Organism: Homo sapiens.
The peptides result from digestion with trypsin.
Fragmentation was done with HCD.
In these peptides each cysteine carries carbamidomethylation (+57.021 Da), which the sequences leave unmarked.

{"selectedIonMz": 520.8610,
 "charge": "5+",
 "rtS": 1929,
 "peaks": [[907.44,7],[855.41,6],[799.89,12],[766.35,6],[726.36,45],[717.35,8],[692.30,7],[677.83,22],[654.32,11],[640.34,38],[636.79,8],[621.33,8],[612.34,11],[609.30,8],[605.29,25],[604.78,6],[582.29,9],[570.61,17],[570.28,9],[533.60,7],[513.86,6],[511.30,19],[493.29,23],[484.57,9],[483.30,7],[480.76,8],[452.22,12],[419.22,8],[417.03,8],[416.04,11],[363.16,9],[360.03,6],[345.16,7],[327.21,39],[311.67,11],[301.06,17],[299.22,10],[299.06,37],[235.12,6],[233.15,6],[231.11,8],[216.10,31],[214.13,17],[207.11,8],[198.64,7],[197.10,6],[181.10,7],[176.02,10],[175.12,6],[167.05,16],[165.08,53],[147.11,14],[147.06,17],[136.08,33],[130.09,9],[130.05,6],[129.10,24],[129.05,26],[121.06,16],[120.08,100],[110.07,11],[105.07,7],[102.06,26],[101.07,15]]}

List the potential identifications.
GRLPSEFSQFPHGQKGQHYSGQK (confidence 99%)

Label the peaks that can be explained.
{"immonium F": 120.08, "y13^2+": 726.36, "b3": 327.21, "b6": 640.34, "immonium Y": 136.08, "int(SQ)": 216.10, "immonium E": 102.06, "y16^3+": 605.29, "y1-H2O": 129.10, "b5-H2O": 493.29, "y12^2+": 677.83, "b5": 511.30, "b2": 214.13, "immonium Q": 101.07, "y1": 147.11, "y14^2+": 799.89, "y12^3+": 452.22, "y17^3+": 654.32, "a6": 612.34, "b6-H2O^2+": 311.67, "immonium H": 110.07, "a3": 299.22, "int(FSQ)": 363.16, "y1-NH3": 130.09, "y5": 582.29, "y13^3+": 484.57, "y4": 419.22, "y13-H2O^2+": 717.35, "y11^2+": 609.30, "y14^3+": 533.60, "a5": 483.30, "y16^2+": 907.44, "int(FSQ-H2O)": 345.16, "b2-NH3": 197.10, "int(PH)": 235.12, "y15-NH3^2+": 855.41}

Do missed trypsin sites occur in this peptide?
Cleavage did not occur after R2 and K15; the total is 2.